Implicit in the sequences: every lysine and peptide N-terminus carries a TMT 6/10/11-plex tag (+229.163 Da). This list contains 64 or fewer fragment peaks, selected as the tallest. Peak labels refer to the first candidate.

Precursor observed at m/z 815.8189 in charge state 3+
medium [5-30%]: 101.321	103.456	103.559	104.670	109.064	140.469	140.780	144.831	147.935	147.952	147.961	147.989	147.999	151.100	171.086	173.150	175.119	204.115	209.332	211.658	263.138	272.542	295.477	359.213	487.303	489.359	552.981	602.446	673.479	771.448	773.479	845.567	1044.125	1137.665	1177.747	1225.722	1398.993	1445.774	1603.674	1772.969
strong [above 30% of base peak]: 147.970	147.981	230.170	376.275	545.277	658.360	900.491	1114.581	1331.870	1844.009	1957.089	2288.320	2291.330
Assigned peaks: 376.275 -> y(1) +K; 489.359 -> y(2) +L; 602.446 -> y(3) +I; 673.479 -> y(4) +A; 845.567 -> y(6) +TA; 1331.870 -> y(8) +KE; 773.479 -> y(10)^2 +VD; 1044.125 -> y(15)^2; 359.213 -> b(1) +E; 545.277 -> b(3) +GE; 658.360 -> b(4) +I; 771.448 -> b(5) +I; 900.491 -> b(6) +E; 1114.581 -> b(8) +VD; 1772.969 -> b(12); 1844.009 -> b(13) +A; 1957.089 -> b(14) +I; 230.170 -> tag ion
Candidate: EGEIIEVDKETAAILK [high, 99%]
PTMs: only the fixed ones | Calculated mass: 2444.4346 Da | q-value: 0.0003 | Precursor neutral mass: 2444.435 Da | Residues the ladder does not order: G2-E3, V7-D8, K9-E10, T11-A12

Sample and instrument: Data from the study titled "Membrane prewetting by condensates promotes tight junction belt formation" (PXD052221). Organism of origin: Canis lupus familiaris. The sample: strain: MDCK-II. For digestion, trypsin was used. The instrument used was Orbitrap Fusion Lumos.